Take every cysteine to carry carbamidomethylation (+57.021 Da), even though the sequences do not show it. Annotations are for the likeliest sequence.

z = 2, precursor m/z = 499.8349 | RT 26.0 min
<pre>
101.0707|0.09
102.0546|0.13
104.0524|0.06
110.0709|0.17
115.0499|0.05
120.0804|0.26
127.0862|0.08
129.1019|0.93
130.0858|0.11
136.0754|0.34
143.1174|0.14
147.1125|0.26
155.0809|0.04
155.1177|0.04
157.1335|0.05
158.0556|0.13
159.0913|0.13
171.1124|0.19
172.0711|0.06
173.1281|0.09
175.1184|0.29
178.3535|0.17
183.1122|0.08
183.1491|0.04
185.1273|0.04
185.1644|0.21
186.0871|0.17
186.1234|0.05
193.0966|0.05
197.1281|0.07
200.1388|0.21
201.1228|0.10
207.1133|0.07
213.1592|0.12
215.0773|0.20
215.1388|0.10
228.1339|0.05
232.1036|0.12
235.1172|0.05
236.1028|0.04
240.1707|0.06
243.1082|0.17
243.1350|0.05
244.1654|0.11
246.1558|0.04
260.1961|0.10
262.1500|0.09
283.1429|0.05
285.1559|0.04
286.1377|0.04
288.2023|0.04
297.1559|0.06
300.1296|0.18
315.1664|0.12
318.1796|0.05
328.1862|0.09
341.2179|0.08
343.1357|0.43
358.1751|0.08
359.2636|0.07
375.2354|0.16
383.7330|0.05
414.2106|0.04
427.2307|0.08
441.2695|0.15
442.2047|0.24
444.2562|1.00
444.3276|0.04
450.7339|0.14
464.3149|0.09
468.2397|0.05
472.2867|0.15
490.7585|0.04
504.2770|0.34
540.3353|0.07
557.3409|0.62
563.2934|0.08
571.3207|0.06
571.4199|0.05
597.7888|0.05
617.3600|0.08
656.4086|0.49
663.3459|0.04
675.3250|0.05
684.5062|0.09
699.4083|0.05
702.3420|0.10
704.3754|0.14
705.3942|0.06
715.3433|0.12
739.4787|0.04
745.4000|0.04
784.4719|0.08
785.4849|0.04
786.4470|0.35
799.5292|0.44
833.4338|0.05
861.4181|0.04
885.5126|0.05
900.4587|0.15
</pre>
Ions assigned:
147.1125  y1 +K
260.1961  y2 +L
359.2636  y3 +V
571.4199  y5 +VI
684.5062  y6 +I
799.5292  y7 +D
464.3149  y8 2+ +K
200.1388  b2 +AK
315.1664  b3 +D
739.4787  b7
129.1019  y1-H2O
130.0858  y1-NH3
183.1122  b2-NH3
297.1559  b3-H2O
Ranking:
1. AKDIVIVLK, probability 90%
Mods: none
Elemental formula: C47H87N11O12
Error: +1.7 ppm
Residues whose order the peaks leave open: V5-I6
Probably mixed in: IVSNIPISR, 2+, precursor 499.80. Ions: y1 175.1184, b2 213.1592, y2 262.1500, y3 375.2354, y4 472.2867, y7 786.4470, y8 885.5126

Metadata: Biological source: Arabidopsis thaliana. The sample: material: whole seedlings; time: 11 days old. Protease used: trypsin. Instrument: Orbitrap Fusion Lumos (fragmentation by HCD).